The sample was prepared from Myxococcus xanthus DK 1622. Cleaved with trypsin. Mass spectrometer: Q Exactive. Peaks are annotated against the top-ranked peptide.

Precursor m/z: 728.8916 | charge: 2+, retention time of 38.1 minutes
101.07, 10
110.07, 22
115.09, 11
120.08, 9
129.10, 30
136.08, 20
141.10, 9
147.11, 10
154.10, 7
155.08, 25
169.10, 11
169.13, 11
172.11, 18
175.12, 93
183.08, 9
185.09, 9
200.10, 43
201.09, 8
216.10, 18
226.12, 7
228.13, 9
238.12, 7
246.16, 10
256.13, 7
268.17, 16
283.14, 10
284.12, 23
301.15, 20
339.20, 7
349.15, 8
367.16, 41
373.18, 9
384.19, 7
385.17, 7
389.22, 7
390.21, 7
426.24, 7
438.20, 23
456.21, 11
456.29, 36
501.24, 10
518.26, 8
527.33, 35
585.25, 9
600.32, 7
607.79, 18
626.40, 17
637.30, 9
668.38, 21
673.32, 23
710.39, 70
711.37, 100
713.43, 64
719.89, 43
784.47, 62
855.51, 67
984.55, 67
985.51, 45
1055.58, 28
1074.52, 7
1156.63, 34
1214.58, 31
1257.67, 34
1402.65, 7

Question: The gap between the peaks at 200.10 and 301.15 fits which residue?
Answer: The observed gap, 101.05, agrees with the residue mass of threonine (T), 101.05.

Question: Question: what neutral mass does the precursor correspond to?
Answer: First m/z − 1.00728, then × 2: 1455.769 Da.

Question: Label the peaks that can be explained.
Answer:
  175.12 y1
  855.51 y9
  984.55 y10
  713.43 y7
  784.47 y8
  719.89 prec-H2O²⁺
  200.10 b2
  456.29 y4
  527.33 y5
  1156.63 y12
  1257.67 y13
  1055.58 y11
  284.12 b3-NH3
  673.32 b7
  301.15 b3
  172.11 a2
  626.40 y6
  268.17 internal-VAP
  169.10 internal-AP
  456.21 b5-NH3
  283.14 b3-H2O
  101.07 a1
  246.16 y2
  585.25 b6-NH3
  183.08 b2-NH3
  141.10 internal-AP-CO
  201.09 internal-AE
  385.17 b4-NH3
  384.19 b4-H2O

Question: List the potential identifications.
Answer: QATTAEAASVAPLAR - 0.99

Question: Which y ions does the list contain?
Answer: y1, y2, y4, y5, y6, y7, y8, y9, y10, y11, y12 and y13.

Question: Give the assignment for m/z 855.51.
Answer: What appears at m/z 855.51 is y9, namely the last 9 residues (AASVAPLAR), charge 1+.

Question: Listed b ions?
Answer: b2, b3 and b7.